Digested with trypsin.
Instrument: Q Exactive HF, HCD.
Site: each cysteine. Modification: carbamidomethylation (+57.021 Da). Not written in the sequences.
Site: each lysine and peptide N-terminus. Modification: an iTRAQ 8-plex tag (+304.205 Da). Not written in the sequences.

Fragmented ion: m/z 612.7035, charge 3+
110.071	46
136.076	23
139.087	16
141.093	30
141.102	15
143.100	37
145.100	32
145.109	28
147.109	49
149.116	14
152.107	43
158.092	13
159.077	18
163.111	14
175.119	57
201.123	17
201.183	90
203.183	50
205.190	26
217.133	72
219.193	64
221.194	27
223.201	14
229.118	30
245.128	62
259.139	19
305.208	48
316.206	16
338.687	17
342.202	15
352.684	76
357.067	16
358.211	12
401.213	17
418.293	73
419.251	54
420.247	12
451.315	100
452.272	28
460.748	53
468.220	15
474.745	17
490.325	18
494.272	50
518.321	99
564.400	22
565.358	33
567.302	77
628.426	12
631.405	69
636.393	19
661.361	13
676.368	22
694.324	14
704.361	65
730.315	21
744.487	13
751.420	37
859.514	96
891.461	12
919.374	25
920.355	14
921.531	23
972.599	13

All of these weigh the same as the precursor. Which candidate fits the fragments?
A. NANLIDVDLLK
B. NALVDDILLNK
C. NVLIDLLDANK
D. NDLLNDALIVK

NVLIDLLDANK, labeled C.

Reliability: high, 99%
Fragment annotation:
m/z 451.315: y1
m/z 565.358: y2
m/z 636.393: y3
m/z 751.420: y4
m/z 419.251: b1
m/z 518.321: b2
m/z 631.405: b3
m/z 744.487: b4
m/z 859.514: b5
m/z 972.599: b6
m/z 490.325: a2
m/z 342.202: internal-LID
m/z 305.208: whole tag